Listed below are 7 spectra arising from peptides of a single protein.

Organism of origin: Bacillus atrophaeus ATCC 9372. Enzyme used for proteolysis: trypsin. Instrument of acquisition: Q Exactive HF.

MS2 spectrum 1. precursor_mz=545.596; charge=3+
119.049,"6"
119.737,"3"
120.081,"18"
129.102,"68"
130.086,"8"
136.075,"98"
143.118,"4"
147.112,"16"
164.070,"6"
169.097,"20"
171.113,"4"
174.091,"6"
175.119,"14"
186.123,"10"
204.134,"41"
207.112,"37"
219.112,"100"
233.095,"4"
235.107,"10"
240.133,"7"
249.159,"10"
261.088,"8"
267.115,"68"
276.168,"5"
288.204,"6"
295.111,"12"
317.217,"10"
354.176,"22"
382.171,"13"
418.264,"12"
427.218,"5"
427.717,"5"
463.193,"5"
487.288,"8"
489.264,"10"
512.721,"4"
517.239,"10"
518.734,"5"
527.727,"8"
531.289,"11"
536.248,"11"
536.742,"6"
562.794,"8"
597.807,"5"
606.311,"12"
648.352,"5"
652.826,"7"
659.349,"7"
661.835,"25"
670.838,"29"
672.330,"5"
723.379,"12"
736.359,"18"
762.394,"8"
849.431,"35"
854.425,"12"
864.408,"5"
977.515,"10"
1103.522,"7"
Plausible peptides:
  YMESFKSNTETIGK, 99%
Assignments:
* 147.112 = y1
* 204.134 = y2
* 317.217 = y3
* 418.264 = y4
* 648.352 = y6
* 762.394 = y7
* 849.431 = y8
* 977.515 = y9
* 489.264 = y9 2+
* 562.794 = y10 2+
* 606.311 = y11 2+
* 670.838 = y12 2+
* 736.359 = y13 2+
* 295.111 = b2
* 129.102 = y1-H2O
* 130.086 = y1-NH3
* 186.123 = y2-H2O
* 597.807 = y11-NH3 2+
* 661.835 = y12-H2O 2+
* 267.115 = a2
* 143.118 = int(IG-CO)
* 171.113 = int(IG)
* 207.112 = int(SF-CO)
* 233.095 = int(ME-CO)
* 235.107 = int(SF)
* 261.088 = int(ME)
* 276.168 = int(FK)
* 120.081 = F immonium
* 136.075 = Y immonium
Apparently also in the isolation window: LYQKSEDIQNELR (3+, m/z 545.95): y1 175.119, y2 288.204, y4 531.289, y5 659.349, b7 864.408, y9 1103.522

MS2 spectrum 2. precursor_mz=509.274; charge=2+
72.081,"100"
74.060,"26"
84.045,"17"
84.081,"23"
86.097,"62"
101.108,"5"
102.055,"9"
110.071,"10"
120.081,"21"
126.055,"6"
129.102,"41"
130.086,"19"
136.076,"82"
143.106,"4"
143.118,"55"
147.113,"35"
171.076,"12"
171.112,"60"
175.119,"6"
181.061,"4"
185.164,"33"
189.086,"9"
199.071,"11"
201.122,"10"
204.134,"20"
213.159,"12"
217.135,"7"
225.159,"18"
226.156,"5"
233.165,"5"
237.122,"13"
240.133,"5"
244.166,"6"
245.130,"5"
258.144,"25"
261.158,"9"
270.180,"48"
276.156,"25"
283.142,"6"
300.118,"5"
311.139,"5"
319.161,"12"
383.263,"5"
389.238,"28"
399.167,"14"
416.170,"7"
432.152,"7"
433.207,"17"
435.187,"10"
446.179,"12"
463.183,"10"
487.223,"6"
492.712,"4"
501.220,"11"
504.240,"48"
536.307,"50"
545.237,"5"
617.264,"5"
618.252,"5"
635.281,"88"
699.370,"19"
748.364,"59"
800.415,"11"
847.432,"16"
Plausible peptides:
  GLVIMANDGK, 99%
Assignments:
* 147.113 = y1
* 204.134 = y2
* 319.161 = y3
* 433.207 = y4
* 504.240 = y5
* 635.281 = y6
* 748.364 = y7
* 847.432 = y8
* 171.112 = b2
* 270.180 = b3
* 383.263 = b4
* 129.102 = y1-H2O
* 130.086 = y1-NH3
* 617.264 = y6-H2O
* 618.252 = y6-NH3
* 143.118 = a2
* 185.164 = int(LV-CO)
* 213.159 = int(LV)
* 217.135 = int(IM-CO)
* 245.130 = int(IM)
* 432.152 = int(MAND)
* 72.081 = V immonium
* 84.081 = K-NH3 immonium
* 86.097 = L/I immonium
* 101.108 = K immonium

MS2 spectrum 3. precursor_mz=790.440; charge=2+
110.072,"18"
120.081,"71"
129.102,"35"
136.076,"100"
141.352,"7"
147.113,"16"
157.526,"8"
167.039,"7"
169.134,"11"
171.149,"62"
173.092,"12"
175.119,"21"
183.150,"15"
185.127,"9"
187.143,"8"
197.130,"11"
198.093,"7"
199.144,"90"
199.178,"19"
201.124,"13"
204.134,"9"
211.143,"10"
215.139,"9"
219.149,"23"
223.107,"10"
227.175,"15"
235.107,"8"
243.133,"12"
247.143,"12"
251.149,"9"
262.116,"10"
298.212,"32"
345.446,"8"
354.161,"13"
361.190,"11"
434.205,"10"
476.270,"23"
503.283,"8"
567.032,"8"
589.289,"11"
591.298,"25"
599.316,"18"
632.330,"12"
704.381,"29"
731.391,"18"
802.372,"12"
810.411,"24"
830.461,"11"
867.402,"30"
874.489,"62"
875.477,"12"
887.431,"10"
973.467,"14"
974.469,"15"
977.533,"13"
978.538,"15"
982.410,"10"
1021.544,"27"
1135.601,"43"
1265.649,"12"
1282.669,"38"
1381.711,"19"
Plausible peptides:
  VVVFNFGILDTLDK, 99%
Assignments:
* 147.113 = y1
* 476.270 = y4
* 591.298 = y5
* 704.381 = y6
* 874.489 = y8
* 1135.601 = y10
* 1282.669 = y11
* 199.144 = b2
* 298.212 = b3
* 129.102 = y1-H2O
* 1265.649 = y11-NH3
* 171.149 = a2
* 187.143 = int(TL-CO)
* 197.130 = int(TL-H2O)
* 199.178 = int(IL-CO)
* 215.139 = int(TL)
* 219.149 = int(VF-CO)
* 227.175 = int(IL)
* 247.143 = int(VF)
* 262.116 = int(FN)
* 120.081 = F immonium

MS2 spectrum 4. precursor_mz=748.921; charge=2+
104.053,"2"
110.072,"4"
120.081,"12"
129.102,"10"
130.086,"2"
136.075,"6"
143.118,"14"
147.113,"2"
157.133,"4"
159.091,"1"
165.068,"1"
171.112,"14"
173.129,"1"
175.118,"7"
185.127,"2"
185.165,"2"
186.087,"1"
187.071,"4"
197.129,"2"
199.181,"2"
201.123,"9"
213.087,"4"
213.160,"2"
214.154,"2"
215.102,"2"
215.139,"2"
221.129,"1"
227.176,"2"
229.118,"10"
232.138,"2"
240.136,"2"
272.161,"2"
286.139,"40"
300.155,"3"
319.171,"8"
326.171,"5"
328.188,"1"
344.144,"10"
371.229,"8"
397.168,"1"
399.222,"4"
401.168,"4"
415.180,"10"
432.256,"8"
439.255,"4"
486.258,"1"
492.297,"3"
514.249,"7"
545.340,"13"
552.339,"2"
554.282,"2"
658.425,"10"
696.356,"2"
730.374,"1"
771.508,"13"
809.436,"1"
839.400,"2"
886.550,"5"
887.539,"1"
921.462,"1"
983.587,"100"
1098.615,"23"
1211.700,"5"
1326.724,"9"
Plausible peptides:
  VADLDPDLIIISGR, 99%
Assignments:
* 175.118 = y1
* 232.138 = y2
* 319.171 = y3
* 432.256 = y4
* 545.340 = y5
* 658.425 = y6
* 771.508 = y7
* 983.587 = y9
* 492.297 = y9 2+
* 1098.615 = y10
* 1211.700 = y11
* 1326.724 = y12
* 171.112 = b2
* 286.139 = b3
* 399.222 = b4
* 514.249 = b5
* 143.118 = a2
* 371.229 = a4
* 486.258 = a5
* 173.129 = int(IS-CO)
* 187.071 = int(AD)
* 199.181 = int(LI-CO)
* 201.123 = int(IS)
* 213.087 = int(DP)
* 227.176 = int(LI)
* 229.118 = int(DL)
* 300.155 = int(ADL)
* 326.171 = int(LDP)
* 344.144 = int(DLD)
* 415.180 = int(ADLD)
* 439.255 = int(PDLI)
* 552.339 = int(PDLII)

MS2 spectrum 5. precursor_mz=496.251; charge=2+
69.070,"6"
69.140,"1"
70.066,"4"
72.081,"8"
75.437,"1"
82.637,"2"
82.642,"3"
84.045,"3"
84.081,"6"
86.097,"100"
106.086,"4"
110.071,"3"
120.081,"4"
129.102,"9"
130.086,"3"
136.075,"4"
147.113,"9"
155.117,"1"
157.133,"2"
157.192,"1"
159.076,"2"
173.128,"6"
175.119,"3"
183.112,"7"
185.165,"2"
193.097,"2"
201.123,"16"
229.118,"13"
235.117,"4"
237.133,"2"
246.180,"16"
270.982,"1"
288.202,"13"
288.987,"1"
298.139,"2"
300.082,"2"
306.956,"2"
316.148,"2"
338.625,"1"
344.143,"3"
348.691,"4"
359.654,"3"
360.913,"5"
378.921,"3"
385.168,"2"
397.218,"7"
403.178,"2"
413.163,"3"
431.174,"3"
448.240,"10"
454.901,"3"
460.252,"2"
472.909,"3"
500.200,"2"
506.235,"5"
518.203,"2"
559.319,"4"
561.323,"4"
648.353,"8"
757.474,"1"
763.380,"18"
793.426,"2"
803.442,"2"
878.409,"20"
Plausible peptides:
  IDDSISDVK, 99%
Assignments:
* 147.113 = y1
* 246.180 = y2
* 448.240 = y4
* 561.323 = y5
* 648.353 = y6
* 763.380 = y7
* 878.409 = y8
* 229.118 = b2
* 344.143 = b3
* 431.174 = b4
* 129.102 = y1-H2O
* 130.086 = y1-NH3
* 413.163 = b4-H2O
* 201.123 = a2
* 316.148 = a3
* 403.178 = a4
* 72.081 = V immonium
* 84.081 = K-NH3 immonium
* 86.097 = L/I immonium

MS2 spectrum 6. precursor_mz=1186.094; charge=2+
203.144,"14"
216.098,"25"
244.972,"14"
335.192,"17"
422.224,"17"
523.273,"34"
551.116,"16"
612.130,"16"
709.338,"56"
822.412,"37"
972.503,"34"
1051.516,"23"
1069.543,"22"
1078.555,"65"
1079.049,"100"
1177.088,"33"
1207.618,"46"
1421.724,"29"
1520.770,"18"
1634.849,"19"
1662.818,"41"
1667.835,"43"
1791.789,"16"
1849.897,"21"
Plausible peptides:
  TNPDYLFVVDRGTAIGETSSTK, 99%
Assignments:
* 335.192 = y3
* 422.224 = y4
* 523.273 = y5
* 709.338 = y7
* 822.412 = y8
* 1051.516 = y11
* 1207.618 = y12
* 1421.724 = y14
* 1520.770 = y15
* 1667.835 = y16
* 972.503 = y18 2+
* 1078.555 = y20 2+
* 216.098 = b2
* 1662.818 = b15
* 1069.543 = y20-H2O 2+
* 1634.849 = a15
* 1177.088 = precursor-H2O 2+
* 1079.049 = y20 2+ isotope

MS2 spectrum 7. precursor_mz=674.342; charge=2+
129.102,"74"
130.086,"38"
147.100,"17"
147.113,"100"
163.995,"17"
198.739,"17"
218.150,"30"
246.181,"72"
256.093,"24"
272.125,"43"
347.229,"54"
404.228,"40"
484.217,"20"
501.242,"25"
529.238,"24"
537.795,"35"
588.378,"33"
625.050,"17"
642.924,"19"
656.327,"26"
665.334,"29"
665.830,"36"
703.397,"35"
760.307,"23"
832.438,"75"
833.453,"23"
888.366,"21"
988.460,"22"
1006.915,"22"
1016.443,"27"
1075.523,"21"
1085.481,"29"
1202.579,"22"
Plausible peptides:
  GSENKEDQITVK, 99%
Assignments:
* 147.113 = y1
* 246.181 = y2
* 347.229 = y3
* 588.378 = y5
* 703.397 = y6
* 832.438 = y7
* 537.795 = y9 2+
* 760.307 = b7
* 888.366 = b8
* 129.102 = y1-H2O
* 130.086 = y1-NH3
* 256.093 = b3-H2O
* 1085.481 = b10-NH3
* 665.334 = precursor-H2O 2+
* 665.830 = precursor-NH3 2+

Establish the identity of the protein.
Iron-siderophore ABC transporter (Binding lipoprotein) (BATR1942_20615, A0ABM5M4E2).

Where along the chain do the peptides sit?
GSENKEDQITVK (29-40), VVVFNFGILDTLDK (57-70), VADLDPDLIIISGR (111-124), YMESFKSNTETIGK (148-161), IDDSISDVK (176-184), GLVIMANDGK (194-203), TNPDYLFVVDRGTAIGETSSTK (246-267).

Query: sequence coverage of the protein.
A total of 95 of 317 residues (30%).